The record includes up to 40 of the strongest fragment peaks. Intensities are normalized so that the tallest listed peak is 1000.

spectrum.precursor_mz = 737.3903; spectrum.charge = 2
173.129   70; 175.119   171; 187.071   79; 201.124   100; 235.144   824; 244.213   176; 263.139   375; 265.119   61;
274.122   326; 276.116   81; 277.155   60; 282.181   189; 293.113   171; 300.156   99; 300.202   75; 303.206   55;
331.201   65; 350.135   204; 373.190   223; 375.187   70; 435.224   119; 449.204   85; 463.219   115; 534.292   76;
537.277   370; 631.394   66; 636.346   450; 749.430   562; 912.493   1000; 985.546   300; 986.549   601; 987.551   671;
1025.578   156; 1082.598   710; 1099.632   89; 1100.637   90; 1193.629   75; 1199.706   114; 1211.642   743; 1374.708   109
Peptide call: VYEGLYLVTFNR (confident, 99%)
Molecular formula: C70H104N16O19
Calculated monoisotopic mass: 1472.7664 Da
Error: -0.2 ppm
Share of listed intensity explained: 66%
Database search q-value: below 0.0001
Protein match: Proteasome regulatory subunit, putative (EHI_054230, C4M6T7)
Protein's organism: Entamoeba histolytica
Residues the ladder does not order: T9-N11
Fragment annotation: 175.119 is y1, 537.277 is y4, 636.346 is y5, 749.430 is y6, 912.493 is y7, 1025.578 is y8, 1082.598 is y9, 1211.642 is y10, 1374.708 is y11, 263.139 is b2, 449.204 is b4, 1193.629 is y10-18, 235.144 is a2, 173.129 is int. VT-28, 187.071 is int. EG, 201.124 is int. VT, 265.119 is int. YE-28, 277.155 is int. LY, 293.113 is int. YE, 300.156 is int. EGL, 350.135 is int. YEG, 463.219 is int. YEGL

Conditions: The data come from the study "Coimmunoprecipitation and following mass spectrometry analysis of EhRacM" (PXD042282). The sample was obtained from Entamoeba histolytica HM-1:IMSS. Conditions of this sample: strain: HM-1:IMSS; material: trophozoites; genotype: HA-EhRacM overexpression; treatment: DSP crosslinking; medium: BIS medium; extract: anti-HA co-immunoprecipitation eluate. Proteins were digested with trypsin. The peptides were measured on Orbitrap Fusion Lumos.